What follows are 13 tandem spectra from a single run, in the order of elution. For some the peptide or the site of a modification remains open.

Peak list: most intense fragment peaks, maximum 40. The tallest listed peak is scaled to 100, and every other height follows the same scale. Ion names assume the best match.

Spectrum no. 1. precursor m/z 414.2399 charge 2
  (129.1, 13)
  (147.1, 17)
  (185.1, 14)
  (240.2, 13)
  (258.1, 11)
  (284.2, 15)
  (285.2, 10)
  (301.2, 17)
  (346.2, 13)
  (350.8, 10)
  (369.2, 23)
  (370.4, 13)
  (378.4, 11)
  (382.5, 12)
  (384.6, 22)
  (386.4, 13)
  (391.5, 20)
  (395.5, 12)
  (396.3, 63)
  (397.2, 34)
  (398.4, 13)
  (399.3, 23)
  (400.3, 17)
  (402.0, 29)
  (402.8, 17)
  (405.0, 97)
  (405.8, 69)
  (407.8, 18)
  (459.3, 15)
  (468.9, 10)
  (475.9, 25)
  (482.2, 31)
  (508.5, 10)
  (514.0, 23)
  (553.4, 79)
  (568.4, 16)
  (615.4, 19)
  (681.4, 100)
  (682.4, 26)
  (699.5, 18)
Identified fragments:
147.1  y1
346.2  y3
459.3  y4
240.2  b2
369.2  b3
482.2  b4
553.4  b5
681.4  b6
405.0  parent-H2O++
682.4  b6 isotope
Assignment: [Delta:H(2)C(2)]-RGELAQK
Probability: 0.75

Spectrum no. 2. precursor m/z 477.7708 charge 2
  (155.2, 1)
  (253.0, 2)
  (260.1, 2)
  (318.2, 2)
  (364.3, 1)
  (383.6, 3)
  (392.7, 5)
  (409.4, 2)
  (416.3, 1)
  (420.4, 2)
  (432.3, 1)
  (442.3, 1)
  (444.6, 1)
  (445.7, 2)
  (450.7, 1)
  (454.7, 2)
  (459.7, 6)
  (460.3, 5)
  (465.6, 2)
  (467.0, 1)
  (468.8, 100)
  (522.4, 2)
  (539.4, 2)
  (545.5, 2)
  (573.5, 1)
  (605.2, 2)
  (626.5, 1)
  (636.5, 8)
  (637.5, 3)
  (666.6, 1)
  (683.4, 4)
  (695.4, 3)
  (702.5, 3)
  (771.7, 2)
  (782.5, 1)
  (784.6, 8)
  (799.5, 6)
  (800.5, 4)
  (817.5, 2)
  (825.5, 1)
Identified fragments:
539.4  y5
784.6  y8
800.5  b9
468.8  parent-H2O++
Assignment: GLTGSGVEVK[Label:13C(6)15N(2)]
Probability: 0.99
Chemical formula: C34[13C]6H71N9[15N]2O15 | Error: -0.3 ppm | Stretches of unproven order: G1-L2, T3-S5, G6-V9

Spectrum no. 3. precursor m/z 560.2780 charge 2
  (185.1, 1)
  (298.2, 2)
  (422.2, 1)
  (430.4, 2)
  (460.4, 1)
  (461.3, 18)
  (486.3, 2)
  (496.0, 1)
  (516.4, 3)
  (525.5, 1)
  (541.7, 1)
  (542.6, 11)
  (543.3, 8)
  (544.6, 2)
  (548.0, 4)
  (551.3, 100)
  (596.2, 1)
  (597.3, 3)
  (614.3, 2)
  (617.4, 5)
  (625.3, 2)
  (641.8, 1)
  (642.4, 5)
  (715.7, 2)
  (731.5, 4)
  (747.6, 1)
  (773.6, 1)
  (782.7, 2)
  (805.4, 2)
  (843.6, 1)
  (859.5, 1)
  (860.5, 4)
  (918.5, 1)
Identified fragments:
298.2  y2
461.3  y3
617.4  y5
731.5  y6
860.5  y7
642.4  b6-NH3
551.3  parent-H2O++
Assignment: QMENGVYLR[Label:13C(6)15N(4)]
Probability: 0.99
Chemical formula: C41[13C]6H76N10[15N]4O15S | Error: -0.3 ppm | Stretches of unproven order: Q1-M2, G5-V6, L8-R9

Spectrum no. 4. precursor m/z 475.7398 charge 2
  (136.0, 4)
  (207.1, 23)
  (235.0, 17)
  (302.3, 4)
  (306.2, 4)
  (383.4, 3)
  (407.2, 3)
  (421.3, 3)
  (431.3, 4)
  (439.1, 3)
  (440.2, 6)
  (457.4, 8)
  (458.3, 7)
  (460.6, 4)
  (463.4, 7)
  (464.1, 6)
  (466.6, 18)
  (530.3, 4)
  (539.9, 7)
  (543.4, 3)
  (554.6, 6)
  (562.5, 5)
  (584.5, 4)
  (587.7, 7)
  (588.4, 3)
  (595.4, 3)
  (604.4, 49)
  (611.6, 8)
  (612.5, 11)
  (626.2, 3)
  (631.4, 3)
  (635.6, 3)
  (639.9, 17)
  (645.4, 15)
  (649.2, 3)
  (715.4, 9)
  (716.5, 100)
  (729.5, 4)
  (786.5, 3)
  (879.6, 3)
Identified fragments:
302.3  y2
431.3  y3
530.3  y4
645.4  y5
716.5  y6
879.6  y7
235.0  b2
306.2  b3
421.3  b4
631.4  b6-H2O
207.1  a2
466.6  parent-H2O++
136.0  imm Y
Assignment: AYADVEFK[Label:13C(6)15N(2)]
Probability: 0.99
Chemical formula: C38[13C]6H63N7[15N]2O14 | Error: +1.5 ppm | Stretches of unproven order: F7-K8

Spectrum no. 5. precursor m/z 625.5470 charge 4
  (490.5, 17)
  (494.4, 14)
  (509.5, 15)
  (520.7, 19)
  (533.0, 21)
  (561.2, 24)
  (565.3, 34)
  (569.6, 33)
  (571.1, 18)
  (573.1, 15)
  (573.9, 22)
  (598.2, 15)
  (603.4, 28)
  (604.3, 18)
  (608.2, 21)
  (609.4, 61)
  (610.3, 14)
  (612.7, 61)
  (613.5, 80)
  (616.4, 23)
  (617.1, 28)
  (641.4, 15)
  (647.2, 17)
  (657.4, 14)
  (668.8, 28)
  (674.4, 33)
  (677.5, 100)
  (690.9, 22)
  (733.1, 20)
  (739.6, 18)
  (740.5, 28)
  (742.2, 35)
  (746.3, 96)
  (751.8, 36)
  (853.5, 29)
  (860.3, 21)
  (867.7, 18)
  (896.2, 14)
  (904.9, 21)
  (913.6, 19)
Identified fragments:
613.5  y11++
677.5  y12++
742.2  y13++
913.6  y16++
609.4  y16+++
751.8  y20+++
561.2  b5
674.4  b6
Assignment: FVNEALDNNEQSVEDYKN[Deamidated]GKGK
Probability: 0.75
Other possibilities: FVNEALDN[Deamidated]NEQSVEDYKNGKGK, probability 0.05; FVNEALDNNEQ[Deamidated]SVEDYKNGKGK, probability 0.05

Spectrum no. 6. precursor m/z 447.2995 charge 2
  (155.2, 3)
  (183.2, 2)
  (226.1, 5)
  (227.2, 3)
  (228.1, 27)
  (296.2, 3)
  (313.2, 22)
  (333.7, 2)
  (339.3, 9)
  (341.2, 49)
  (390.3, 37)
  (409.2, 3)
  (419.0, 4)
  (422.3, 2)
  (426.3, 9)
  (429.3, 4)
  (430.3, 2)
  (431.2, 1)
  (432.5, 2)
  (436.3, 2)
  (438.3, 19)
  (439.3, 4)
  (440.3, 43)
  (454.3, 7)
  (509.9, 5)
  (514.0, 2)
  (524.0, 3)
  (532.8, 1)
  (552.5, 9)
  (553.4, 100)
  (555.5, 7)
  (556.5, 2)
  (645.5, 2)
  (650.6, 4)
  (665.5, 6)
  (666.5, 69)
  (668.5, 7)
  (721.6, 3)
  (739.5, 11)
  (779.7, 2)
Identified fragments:
155.2  y1
226.1  y2
339.3  y3
440.3  y4
553.4  y5
666.5  y6
779.7  y7
390.3  y7++
419.0  y8++
228.1  b3
341.2  b4
454.3  b5
555.5  b6
668.5  b7
739.5  b8
422.3  y4-H2O
436.3  b5-H2O
650.6  b7-H2O
721.6  b8-H2O
313.2  a4
426.3  a5
438.3  parent-H2O++
556.5  b6 isotope
Assignment: GGLLITLAK[Label:13C(6)15N(2)]
Probability: 0.99
Chemical formula: C35[13C]6H76N8[15N]2O11 | Error: +0.8 ppm | Stretches of unproven order: none

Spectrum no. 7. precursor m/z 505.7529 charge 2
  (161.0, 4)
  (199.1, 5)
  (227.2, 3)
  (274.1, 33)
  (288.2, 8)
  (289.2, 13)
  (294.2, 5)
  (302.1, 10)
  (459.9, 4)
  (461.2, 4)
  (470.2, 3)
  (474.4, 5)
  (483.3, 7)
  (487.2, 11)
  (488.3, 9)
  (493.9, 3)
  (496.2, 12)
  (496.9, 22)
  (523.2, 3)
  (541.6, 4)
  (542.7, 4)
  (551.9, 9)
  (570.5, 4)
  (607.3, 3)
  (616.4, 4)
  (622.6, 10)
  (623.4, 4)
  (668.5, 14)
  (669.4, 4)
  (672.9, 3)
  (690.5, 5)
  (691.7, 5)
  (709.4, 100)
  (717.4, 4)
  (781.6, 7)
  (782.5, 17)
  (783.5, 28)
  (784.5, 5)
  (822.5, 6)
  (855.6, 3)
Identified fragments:
294.2  y2
523.2  y4
709.4  y6
822.5  y7
302.1  b2
488.3  b4
717.4  b6
161.0  a1
274.1  a2
496.9  parent-H2O++
Assignment: [Carbamidomethyl]-MISVNDFK
Probability: 0.90
Chemical formula: C44H71N11O14S | Error: +1.0 ppm | Stretches of unproven order: S3-V4, N5-D6, F7-K8

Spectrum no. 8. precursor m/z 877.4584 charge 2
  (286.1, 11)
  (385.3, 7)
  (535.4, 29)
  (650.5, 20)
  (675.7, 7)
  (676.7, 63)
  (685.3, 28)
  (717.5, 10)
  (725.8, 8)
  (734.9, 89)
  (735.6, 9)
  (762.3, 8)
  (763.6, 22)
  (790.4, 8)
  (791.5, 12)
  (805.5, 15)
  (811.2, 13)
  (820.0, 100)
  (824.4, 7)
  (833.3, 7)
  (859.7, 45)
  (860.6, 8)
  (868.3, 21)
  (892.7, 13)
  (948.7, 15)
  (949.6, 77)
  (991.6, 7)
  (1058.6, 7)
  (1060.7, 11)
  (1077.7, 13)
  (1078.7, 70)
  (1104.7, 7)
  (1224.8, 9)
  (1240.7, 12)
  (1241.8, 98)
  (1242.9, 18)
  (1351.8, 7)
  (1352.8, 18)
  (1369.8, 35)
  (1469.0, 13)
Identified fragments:
535.4  y4
650.5  y5
763.6  y6
892.7  y7
949.6  y8
1078.7  y9
1241.8  y10
1369.8  y11
685.3  y11++
1469.0  y12
734.9  y12++
791.5  y13++
820.0  y14++
286.1  b3
385.3  b4
805.5  b7
991.6  b9
1104.7  b10
1060.7  y9-H2O
1224.8  y10-NH3
1351.8  y11-H2O
1352.8  y11-NH3
811.2  y14-H2O++
1242.9  y10 isotope
Assignment: DGIVQYEGELDTLK[Label:13C(6)15N(2)]R[Label:13C(6)15N(4)]
Probability: 0.99
Chemical formula: C63[13C]12H122N14[15N]6O27 | Error: +0.5 ppm | Stretches of unproven order: T12-R15

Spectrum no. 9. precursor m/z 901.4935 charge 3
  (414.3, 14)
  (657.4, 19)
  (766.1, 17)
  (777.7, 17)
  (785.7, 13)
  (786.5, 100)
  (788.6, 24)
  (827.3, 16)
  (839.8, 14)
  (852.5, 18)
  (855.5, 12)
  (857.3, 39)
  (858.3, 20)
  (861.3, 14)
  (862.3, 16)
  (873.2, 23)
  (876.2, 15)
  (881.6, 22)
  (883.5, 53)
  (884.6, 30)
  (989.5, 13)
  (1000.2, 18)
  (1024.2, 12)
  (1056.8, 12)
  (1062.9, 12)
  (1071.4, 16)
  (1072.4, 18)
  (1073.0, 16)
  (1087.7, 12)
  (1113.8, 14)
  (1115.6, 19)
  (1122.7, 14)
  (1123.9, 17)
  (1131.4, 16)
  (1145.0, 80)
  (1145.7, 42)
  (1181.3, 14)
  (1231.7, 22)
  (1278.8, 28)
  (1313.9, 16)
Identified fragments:
414.3  y4
827.3  y8
1313.9  y12
657.4  y12++
989.5  b8
1231.7  b10
1145.0  b20++
1278.8  b23++
857.3  b15++ or y16++
Assignment: [Carbamidomethyl]-VKDYVDIVEIGTPIIYNEGLPAVK
Probability: 0.40

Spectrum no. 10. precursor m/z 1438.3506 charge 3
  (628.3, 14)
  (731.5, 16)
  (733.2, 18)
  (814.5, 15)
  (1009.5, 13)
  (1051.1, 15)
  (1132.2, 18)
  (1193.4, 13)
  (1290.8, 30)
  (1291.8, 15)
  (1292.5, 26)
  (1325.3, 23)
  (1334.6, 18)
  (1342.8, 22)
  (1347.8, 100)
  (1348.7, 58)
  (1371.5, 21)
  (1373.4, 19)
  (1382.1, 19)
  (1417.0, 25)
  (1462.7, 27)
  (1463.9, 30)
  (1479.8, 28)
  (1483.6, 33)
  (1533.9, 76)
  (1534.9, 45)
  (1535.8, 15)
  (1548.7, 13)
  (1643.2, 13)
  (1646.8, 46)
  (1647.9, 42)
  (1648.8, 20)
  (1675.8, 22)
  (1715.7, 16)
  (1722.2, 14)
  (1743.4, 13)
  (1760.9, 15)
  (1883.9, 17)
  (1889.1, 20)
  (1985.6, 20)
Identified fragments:
1290.8  y12
1347.8  y13
1462.7  y14
1533.9  y15
1646.8  y16
1889.1  y18
1548.7  b14
1009.5  b19++
1483.6  b27++
1417.0  b26-H2O++
1291.8  y12 isotope
1348.7  y13 isotope
1534.9  y15 isotope
Assignment: SNSGTC[Carbamidomethyl]YNQRPIVAVGDVVEYNEILADGPSMELGEMALGR as its M+1 isotope
Probability: 0.85
Chemical formula: C182H291N51O64S3 | Stretches of unproven order: S1-A14, V15-V19, E20-N22, E23-I24, P29-R40

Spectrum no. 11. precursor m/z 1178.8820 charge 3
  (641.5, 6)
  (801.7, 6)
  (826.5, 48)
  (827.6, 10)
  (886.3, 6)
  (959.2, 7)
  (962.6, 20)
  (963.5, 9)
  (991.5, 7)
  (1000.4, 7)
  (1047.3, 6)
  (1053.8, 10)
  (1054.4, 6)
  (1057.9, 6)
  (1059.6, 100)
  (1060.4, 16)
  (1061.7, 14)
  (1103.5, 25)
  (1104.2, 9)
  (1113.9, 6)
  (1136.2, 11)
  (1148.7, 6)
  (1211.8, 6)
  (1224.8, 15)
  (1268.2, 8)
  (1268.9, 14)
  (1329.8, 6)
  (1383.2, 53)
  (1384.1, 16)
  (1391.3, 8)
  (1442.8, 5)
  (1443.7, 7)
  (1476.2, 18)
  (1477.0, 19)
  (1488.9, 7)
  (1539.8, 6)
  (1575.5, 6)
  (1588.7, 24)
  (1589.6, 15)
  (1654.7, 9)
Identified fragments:
826.5  y7
962.6  y8
1061.7  y9
1224.8  y10
1488.9  y12
801.7  y13++
1047.3  y17++
1211.8  y20++
1268.2  y21++
1476.2  y25++
1588.7  y27++
1059.6  y27+++
1000.4  b9
1329.8  b12
1442.8  b13
827.6  y7 isotope
963.5  y8 isotope
Assignment: MPMPQWGGDLSELNFDDITYYVK[Label:13C(6)15N(2)]PSEQAER[Label:13C(6)15N(4)]
Probability: 0.90
Chemical formula: C144[13C]12H230N32[15N]6O51S2 | Error: +0.1 ppm | Stretches of unproven order: M1-M3, P4-Q5, W6-D9, S11-E12, N14-D17, T19-Y20, P24-R30

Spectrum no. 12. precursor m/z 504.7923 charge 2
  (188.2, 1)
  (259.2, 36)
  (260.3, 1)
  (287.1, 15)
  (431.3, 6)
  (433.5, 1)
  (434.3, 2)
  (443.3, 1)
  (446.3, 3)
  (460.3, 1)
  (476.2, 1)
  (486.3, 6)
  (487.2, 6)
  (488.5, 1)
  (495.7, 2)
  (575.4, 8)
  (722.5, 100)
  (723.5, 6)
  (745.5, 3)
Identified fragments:
446.3  y4
575.4  y5
722.5  y6
287.1  b2
434.3  b3
745.5  b6-H2O
259.2  a2
495.7  parent-H2O++
723.5  y6 isotope
Assignment: [Delta:H(2)C(2)]-FLFETVVK
Probability: 0.30

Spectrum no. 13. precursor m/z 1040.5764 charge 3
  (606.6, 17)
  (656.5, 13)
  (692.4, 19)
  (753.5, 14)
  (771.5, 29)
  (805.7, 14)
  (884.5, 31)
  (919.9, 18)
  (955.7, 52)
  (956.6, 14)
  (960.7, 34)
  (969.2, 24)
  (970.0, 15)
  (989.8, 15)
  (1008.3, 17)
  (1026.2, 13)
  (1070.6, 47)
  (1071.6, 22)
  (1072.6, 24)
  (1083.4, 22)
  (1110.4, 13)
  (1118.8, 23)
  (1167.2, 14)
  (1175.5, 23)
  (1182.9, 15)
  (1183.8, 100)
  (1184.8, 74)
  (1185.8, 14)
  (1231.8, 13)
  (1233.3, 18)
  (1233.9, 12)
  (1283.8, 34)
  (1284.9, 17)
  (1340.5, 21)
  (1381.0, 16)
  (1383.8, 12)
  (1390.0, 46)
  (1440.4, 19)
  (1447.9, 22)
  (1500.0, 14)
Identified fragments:
656.5  y6
771.5  y7
884.5  y8
955.7  y9
1070.6  y10
1183.8  y11
1383.8  y13
692.4  y13++
606.6  b5
989.8  b9
1231.8  b11
919.9  b17++
969.2  b18++
1083.4  b20++
1118.8  b21++
1175.5  b22++
956.6  y9 isotope
1071.6  y10 isotope
1184.8  y11 isotope
Assignment: IIK[Label:13C(6)15N(2)]ENIQAALEYGAVDTVIDAIDTIVTSK[Label:13C(6)15N(2)]
Probability: 0.90
Chemical formula: C126[13C]12H231N29[15N]4O47 | Error: +2.9 ppm | Stretches of unproven order: I1-N5, I6-A9, L10-E11, Y12-D16, T24-K29

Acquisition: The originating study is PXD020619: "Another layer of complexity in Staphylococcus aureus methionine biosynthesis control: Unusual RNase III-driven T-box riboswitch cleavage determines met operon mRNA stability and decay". In terms of species, the sample is from Staphylococcus aureus subsp. aureus str. Newman. enzyme=trypsin. Acquired with CID fragmentation. Fragment m/z values are accurate only to about 0.5.